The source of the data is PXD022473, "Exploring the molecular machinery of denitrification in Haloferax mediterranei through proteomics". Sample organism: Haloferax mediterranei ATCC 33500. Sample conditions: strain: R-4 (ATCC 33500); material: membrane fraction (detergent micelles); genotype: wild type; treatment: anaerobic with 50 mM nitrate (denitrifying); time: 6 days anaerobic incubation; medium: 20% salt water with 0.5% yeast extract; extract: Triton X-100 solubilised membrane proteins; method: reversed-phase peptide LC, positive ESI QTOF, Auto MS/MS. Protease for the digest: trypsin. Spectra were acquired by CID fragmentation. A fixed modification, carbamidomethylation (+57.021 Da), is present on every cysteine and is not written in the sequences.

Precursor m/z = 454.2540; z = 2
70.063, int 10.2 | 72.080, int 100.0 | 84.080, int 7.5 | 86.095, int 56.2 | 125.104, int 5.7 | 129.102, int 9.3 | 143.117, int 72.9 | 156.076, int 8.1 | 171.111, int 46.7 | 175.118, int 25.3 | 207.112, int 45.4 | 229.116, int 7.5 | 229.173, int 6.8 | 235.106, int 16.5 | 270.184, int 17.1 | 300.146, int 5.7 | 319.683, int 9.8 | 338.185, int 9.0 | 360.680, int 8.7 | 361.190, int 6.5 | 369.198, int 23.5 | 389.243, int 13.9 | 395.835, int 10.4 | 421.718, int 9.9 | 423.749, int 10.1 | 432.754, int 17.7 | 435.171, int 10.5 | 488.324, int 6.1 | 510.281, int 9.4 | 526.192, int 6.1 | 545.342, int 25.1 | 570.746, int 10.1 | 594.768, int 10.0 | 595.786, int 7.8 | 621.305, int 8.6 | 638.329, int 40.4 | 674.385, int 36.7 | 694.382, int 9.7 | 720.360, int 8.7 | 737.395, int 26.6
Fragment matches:
72.080  immonium V
86.095  immonium L/I
143.117  a2
171.111  b2
175.118  y1
229.116  int(VE)
270.184  b3
338.185  y2
369.198  y5^2
621.305  y4-NH3
638.329  y4
720.360  y5-NH3
737.395  y5
Leading candidate: GLVEK[Carbamyl]YR
Reliability: high, 85%
Lower-ranked matches: other [very low, 15%]
Chemical formula: C40H66N12O12
Monoisotopic mass: 906.4923 Da
Mass error: +1.2 ppm
Matched intensity: 57%
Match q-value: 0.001
Measured neutral mass: 906.493 Da